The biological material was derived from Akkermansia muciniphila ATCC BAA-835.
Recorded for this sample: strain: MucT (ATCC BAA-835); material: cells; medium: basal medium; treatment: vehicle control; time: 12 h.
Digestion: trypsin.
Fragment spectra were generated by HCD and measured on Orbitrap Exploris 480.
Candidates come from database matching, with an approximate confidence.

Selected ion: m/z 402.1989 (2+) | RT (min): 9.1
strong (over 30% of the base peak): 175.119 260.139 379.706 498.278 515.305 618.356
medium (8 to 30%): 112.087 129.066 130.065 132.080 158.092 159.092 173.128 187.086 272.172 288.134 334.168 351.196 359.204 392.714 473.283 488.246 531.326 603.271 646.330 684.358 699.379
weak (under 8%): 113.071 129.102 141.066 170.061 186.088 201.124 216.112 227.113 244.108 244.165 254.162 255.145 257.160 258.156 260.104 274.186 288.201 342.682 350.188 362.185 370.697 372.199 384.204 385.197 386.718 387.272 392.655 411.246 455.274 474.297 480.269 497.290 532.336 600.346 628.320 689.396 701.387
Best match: SLDEPSR
Reliability: moderate
Other contenders: SLDESPR [very weak]
Two adjacent residues could be the other way round.
Ion assignments (top candidate): 112.087 R-NH3 immonium, 158.092 y(1)-NH3, 173.128 a(2), 175.119 y(1), 201.124 b(2), 359.204 y(3), 488.246 y(4), 603.271 y(5)